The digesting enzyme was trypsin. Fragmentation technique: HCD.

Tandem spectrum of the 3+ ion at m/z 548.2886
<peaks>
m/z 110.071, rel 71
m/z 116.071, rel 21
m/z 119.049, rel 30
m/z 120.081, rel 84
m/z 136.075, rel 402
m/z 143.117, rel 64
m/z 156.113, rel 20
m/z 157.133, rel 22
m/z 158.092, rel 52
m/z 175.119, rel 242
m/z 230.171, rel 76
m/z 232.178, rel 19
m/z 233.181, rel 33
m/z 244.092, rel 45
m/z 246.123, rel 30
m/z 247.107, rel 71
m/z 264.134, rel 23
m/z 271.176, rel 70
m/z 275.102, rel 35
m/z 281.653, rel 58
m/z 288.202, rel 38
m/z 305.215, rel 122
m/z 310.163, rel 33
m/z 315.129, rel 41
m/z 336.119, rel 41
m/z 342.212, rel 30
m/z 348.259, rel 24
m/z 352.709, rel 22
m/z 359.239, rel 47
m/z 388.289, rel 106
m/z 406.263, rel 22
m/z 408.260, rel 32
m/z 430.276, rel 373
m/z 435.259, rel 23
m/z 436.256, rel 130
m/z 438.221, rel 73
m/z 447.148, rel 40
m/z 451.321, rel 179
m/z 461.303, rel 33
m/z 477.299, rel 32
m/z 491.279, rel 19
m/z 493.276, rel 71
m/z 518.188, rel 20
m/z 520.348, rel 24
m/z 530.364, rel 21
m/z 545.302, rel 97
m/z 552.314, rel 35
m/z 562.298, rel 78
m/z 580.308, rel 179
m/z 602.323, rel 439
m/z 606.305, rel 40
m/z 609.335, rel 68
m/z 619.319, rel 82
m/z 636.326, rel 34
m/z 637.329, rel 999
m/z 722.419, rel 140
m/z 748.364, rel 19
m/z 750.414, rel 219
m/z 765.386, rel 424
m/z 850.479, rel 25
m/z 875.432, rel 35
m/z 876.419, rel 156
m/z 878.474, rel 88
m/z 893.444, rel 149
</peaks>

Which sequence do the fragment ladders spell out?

With a charge of 3+, the precursor at m/z 548.2886 amounts to 1641.844 Da as a neutral molecule.

With water plus a proton (19.018) as the starting point, the y ladder from the C-terminus reads:
y1 175.119: +156.101 = R
y2 288.202: +113.083 = L/I
y3 359.239: +71.037 = A
y4 430.276: +71.037 = A
y5 545.302: +115.026 = D
y6 602.323: +57.021 = G
y7 765.386: +163.063 = Y
y8 893.444: +128.058 = Q
Difference between MH+ and the last y ion: 749.41 = an unassigned stretch

Start at 1.007 (a proton) and follow the b series from the N-terminus:
b1 436.256: +435.249 = M with the terminal +304.21
b2 493.276: +57.020 = G
b3 580.308: +87.032 = S
b4 637.329: +57.021 = G
b5 750.414: +113.085 = L/I
b6 878.474: +128.060 = Q

The assignment is [TMTpro]-MGSGIQYGDAALR, and calculation gives its mass as 1641.847 Da. The mass differences alone cannot distinguish L from I.

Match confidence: 99%
Matched peaks:
136.075 → immonium Y
158.092 → y1-NH3
175.119 → y1
244.092 → internal GDA
271.176 → y2-NH3
288.202 → y2
305.215 → cleaved tag
315.129 → internal GDAA
336.119 → internal YGD
342.212 → y3-NH3
359.239 → y3
408.260 → a1
430.276 → y4
436.256 → b1
438.221 → y8-H2O^2+
493.276 → b2
545.302 → y5
552.314 → a3
562.298 → b3-H2O
580.308 → b3
602.323 → y6
609.335 → a4
619.319 → b4-H2O
637.329 → b4
722.419 → a5
748.364 → y7-NH3
750.414 → b5
765.386 → y7
850.479 → a6
875.432 → y8-H2O
876.419 → y8-NH3
878.474 → b6
893.444 → y8